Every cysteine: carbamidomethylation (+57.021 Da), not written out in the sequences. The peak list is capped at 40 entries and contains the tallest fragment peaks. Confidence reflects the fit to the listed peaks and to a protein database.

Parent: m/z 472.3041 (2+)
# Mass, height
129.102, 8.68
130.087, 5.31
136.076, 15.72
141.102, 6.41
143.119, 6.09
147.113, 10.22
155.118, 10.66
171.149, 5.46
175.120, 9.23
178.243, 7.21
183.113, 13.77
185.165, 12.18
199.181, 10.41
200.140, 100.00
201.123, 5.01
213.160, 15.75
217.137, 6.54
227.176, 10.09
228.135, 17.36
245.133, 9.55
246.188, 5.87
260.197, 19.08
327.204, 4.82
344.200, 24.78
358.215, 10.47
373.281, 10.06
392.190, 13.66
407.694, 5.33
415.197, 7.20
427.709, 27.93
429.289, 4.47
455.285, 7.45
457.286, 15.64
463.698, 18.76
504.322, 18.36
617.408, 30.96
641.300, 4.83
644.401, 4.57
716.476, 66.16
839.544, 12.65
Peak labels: a2 (200.140) | y6 (716.476) | y5 (617.408) | internal VIM (344.200) | y2 (260.197) | y4 (504.322) | b2 (228.135) | internal IV (213.160) | internal IVIM (457.286) | internal IV-CO (185.165) | internal IML (358.215) | internal LL-CO (199.181) | y1 (147.113) | internal LL (227.176) | y3 (373.281) | internal IM (245.133) | y1-H2O (129.102) | internal IM-CO (217.137) | y1-NH3 (130.087) | b3 (327.204)
Peptide candidates:
1) NIVIMLLK (0.99)
Mods: none; Formula: C44H82N10O10S; Theoretical neutral mass: 942.5936 Da; Matched intensity: 68%; Cleavages seen: 6 of 7; Residues the ladder does not order: N1-I2

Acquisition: Species of origin: Moorella thermoacetica ATCC 39073. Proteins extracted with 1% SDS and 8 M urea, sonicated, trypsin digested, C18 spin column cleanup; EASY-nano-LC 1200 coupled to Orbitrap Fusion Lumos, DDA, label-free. Sample details: strain: ATCC 39073. Digestion protease: trypsin. The instrument in this experiment was Orbitrap Fusion Lumos; ions were fragmented by HCD.